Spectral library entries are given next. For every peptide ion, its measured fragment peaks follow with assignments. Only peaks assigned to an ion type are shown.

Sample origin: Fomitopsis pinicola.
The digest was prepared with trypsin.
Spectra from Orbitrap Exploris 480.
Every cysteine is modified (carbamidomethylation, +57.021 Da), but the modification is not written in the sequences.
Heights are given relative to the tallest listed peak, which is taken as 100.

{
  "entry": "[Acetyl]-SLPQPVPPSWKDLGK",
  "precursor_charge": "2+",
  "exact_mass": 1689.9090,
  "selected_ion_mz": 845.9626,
  "peaks": [[129.1022, 8, "y1-H2O"], [159.0914, 4, "imm(W)"], [186.1246, 4, "y2-H2O"], [198.1240, 13, "internal-PQ-CO"], [225.1220, 5, "b2-H2O"], [226.1185, 95, "internal-PQ"], [317.2163, 4, "y3"], [323.1725, 6, "internal-PQP"], [340.1902, 4, "b3"], [422.2378, 23, "internal-PQPV"], [432.2410, 4, "y4"], [514.2807, 28, "y9²⁺"], [596.3215, 5, "internal-PPSWK"], [724.8945, 5, "y13²⁺"], [833.4531, 4, "y7"], [930.5098, 7, "y8"], [1009.5403, 8, "y9-H2O"], [1027.5569, 100, "y9"], [1126.6351, 4, "y10"], [1223.6721, 40, "y11"], [1334.7030, 4, "y12-NH3"], [1448.7725, 4, "y13"]]
}
Conf.: very strong, 99%

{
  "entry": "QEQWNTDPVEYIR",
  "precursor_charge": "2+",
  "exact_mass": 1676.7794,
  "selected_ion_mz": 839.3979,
  "peaks": [[159.0929, 17, "imm(W)"], [175.1177, 14, "y1"], [369.1399, 22, "b3-NH3"], [386.1648, 19, "b3"], [776.4312, 100, "y6"], [891.4631, 19, "y7"], [992.5106, 28, "y8"], [1106.5494, 31, "y9"]]
}
Conf.: very strong, 99%